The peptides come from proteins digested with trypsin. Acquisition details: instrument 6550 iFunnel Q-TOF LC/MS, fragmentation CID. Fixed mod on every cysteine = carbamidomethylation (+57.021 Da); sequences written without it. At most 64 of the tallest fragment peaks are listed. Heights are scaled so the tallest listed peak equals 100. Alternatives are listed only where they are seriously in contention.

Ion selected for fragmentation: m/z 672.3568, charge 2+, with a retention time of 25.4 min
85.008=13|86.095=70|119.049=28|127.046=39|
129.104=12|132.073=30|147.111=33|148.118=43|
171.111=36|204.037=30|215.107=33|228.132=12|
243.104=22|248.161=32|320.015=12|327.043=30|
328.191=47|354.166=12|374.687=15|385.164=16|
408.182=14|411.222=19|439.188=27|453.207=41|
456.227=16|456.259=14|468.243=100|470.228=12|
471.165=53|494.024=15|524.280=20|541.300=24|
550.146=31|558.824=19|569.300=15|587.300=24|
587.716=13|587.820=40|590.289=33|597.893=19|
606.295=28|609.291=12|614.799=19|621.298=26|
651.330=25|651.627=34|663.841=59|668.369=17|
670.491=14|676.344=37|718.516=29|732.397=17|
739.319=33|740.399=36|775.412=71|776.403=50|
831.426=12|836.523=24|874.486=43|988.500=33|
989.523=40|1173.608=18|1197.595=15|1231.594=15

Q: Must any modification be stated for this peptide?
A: Nope.

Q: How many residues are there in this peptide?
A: Length: 14 residues.

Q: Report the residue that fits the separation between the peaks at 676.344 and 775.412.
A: Observed 99.068, residue mass 99.068, matched to valine (V).

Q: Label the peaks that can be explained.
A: 147.11 (y1 +K) | 248.16 (y2 +T) | 411.22 (y3 +Y) | 468.24 (y4 +G) | 676.34 (y6 +AH) | 775.41 (y7 +V) | 874.49 (y8 +V) | 988.50 (y9 +N) | 1173.61 (y12 +GGA) | 587.30 (y12++) | 171.11 (b2 +LG) | 228.13 (b3 +G) | 470.23 (b6 +GAN) | 569.30 (b7 +V) | 668.37 (b8 +V) | 1197.60 (b13) | 453.21 (b6-NH3) | 651.33 (b8-NH3) | 590.29 (b13-H2O++) | 663.84 (precursor-NH3++) | 86.10 (imm. L/I)

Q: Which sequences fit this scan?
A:
- LGGGANVVAHGYTK, almost certain

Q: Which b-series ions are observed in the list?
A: b2, b3, b6, b7, b8 and b13.

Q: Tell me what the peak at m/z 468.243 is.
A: You are looking at y4 at m/z 468.243, which corresponds to the last 4 residues (GYTK), charge 1+.

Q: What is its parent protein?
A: Putative aquaporin PIP1-4 (L484_024265, W9QHC5, Morus notabilis), residues 162 to 175.

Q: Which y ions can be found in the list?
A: y1, y2, y3, y4, y6, y7, y8, y9 and y12.